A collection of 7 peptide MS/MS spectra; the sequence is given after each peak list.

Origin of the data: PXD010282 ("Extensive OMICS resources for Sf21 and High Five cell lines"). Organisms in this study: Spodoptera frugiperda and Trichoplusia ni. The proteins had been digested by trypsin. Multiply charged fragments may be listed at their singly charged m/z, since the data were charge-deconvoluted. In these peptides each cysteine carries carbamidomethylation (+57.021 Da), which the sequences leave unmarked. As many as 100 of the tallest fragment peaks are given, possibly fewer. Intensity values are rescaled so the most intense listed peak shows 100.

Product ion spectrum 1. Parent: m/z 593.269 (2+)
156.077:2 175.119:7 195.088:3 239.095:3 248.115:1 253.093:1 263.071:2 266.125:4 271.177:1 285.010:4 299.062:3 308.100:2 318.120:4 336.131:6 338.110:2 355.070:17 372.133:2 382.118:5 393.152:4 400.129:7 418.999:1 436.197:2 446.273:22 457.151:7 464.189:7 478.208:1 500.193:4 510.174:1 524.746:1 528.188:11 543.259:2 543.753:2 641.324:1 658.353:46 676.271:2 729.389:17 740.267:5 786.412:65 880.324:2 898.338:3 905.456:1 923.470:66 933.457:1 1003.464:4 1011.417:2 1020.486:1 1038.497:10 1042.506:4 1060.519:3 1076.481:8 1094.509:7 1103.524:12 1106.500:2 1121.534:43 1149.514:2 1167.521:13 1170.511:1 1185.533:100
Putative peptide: M(+15.99)DHGAPDSAIR
Probability correct: 99%
Precursor neutral mass: 1184.523 Da
Annotated peaks: y1 175.12, internal HG 195.09, internal DH 253.09, b2 263.07, internal HGA 266.13, y2-17 271.18, b3-64 336.13, a3 372.13, b3-18 382.12, b4-64 393.15, b3 400.13, y4 446.27, b4 457.15, b5-64 464.19, a5 500.19, b5-18 510.17, b5 528.19, y6-17 641.32, y6 658.35, b7-64 676.27, y7 729.39, b7 740.27, y8 786.41, b9-18 880.32, b9 898.34, y9-18 905.46, y9 923.47, b10 1011.42, y10-18 1020.49, y10 1038.50, parent 1185.53

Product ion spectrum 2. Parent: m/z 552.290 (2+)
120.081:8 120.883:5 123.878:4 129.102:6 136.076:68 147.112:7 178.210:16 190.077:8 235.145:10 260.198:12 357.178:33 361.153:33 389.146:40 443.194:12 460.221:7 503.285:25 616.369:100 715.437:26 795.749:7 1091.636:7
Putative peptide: (-17.03)-QNYVLNEIK
Probability correct: 99%
Precursor neutral mass: 1102.565 Da
Annotated peaks: y1-18 129.10, imm Y 136.08, y1 147.11, y2 260.20, internal LNE 357.18, a3 361.15, b3 389.15, y4 503.29, y5 616.37, y6 715.44

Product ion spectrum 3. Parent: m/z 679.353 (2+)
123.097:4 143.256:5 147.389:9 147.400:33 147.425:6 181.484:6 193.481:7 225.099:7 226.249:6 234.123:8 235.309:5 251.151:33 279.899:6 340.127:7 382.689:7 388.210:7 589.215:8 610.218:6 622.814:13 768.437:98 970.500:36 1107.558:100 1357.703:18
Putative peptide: LHHSDPTPQIGR
Probability correct: 90%
Precursor neutral mass: 1356.691 Da
Annotated peaks: internal HS 225.10, b2 251.15, internal HSD 340.13, b3 388.21, y11^2 622.81, y7 768.44, y9 970.50, y10 1107.56, parent 1357.70

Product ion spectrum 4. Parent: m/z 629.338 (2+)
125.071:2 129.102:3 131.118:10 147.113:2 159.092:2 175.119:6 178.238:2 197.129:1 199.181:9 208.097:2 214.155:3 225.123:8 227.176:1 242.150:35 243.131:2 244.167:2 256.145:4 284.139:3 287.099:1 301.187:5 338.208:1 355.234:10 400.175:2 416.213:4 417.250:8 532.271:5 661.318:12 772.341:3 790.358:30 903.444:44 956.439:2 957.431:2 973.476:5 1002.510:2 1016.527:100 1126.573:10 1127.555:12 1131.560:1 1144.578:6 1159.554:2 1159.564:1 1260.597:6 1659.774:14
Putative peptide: IQLLEEDLER
Probability correct: 99%
Precursor neutral mass: 1256.661 Da
Annotated peaks: y1 175.12, internal LL-28 199.18, a2 214.16, b2-17 225.12, internal LL 227.18, b2 242.15, b3-17 338.21, b3 355.23, y3 417.25, y4 532.27, y5 661.32, y6-18 772.34, y6 790.36, y7 903.44, y8 1016.53, y9-18 1126.57, y9-17 1127.56, y9 1144.58

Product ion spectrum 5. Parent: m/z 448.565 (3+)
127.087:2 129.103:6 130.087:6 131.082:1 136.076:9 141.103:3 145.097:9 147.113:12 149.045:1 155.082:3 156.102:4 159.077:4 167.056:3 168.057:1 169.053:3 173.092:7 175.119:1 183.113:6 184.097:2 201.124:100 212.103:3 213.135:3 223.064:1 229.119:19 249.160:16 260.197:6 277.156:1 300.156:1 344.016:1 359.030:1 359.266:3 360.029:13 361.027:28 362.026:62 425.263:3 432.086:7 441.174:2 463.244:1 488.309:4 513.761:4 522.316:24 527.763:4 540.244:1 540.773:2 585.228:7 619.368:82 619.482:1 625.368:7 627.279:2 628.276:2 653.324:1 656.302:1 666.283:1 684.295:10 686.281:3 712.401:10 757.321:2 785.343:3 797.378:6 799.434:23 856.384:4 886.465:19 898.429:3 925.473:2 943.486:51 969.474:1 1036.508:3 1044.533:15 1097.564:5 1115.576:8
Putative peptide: DLATGSSSHEVLK
Probability correct: 99%
Precursor neutral mass: 1342.673 Da
Annotated peaks: y1-18 129.10, y1-17 130.09, internal TG-28 131.08, internal AT-28 145.10, y1 147.11, internal AT-18 155.08, internal TG 159.08, internal AT 173.09, a2 201.12, b2 229.12, y2 260.20, b3 300.16, y3 359.27, internal SSHE 441.17, y9-18^2 463.24, y4 488.31, y10-18^2 513.76, y5 625.37, y6 712.40, y7 799.43, b9 856.38, y8 886.47, y9-18 925.47, y9 943.49, y10 1044.53, y11-18 1097.56, y11 1115.58

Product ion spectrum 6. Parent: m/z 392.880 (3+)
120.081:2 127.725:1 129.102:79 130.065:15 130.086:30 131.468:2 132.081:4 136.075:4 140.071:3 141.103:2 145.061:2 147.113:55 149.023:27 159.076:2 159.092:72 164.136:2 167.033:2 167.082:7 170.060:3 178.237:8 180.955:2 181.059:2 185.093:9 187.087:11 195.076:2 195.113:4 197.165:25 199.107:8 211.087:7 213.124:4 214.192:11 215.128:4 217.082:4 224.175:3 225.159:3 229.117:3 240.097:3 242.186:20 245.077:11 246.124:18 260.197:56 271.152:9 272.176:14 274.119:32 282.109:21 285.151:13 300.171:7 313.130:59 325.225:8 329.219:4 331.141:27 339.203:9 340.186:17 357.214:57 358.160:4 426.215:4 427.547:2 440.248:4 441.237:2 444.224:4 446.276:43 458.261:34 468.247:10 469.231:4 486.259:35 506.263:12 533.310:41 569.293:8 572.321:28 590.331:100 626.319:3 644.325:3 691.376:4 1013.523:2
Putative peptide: KIDETGSWLK
Probability correct: 99%
Precursor neutral mass: 1175.618 Da
Annotated peaks: y1-18 129.10, y1-17 130.09, internal GS 145.06, y1 147.11, internal TG 159.08, imm W 159.09, a2 214.19, y3-17^2 215.13, internal DE-28 217.08, b2-18 224.18, b2-17 225.16, internal ID 229.12, b2 242.19, internal DE 245.08, internal SW-28 246.12, y2 260.20, internal WL-28 272.18, internal SW 274.12, b5-18^2 285.15, internal WL 300.17, internal GSW-18 313.13, a3 329.22, internal GSW 331.14, b3-18 339.20, b3-17 340.19, b3 357.21, internal IDE 358.16, internal GSWL 444.22, y3 446.28, a4 458.26, b4-18 468.25, b4-17 469.23, b4 486.26, y4 533.31, b5-18 569.29, y5-18 572.32, y5 590.33, b6-18 626.32, b6 644.33, y6 691.38

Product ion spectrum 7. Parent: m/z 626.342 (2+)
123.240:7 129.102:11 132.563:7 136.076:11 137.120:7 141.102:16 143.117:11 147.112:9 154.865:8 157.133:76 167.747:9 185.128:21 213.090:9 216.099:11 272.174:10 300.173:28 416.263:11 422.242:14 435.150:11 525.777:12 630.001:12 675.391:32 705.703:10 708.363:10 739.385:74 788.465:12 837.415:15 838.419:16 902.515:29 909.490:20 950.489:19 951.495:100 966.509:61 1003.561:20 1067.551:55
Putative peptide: ALTGGIGM(+15.99)LFQK
Probability correct: 99%
Precursor neutral mass: 1250.669 Da
Annotated peaks: y1-18 129.10, y1 147.11, a2 157.13, b2 185.13, internal TGG 216.10, y3 422.24, y10-17^2 525.78, y6 739.39, y7-64 788.47, y9-64 902.52, y8 909.49, y9 966.51, y10-64 1003.56, y10 1067.55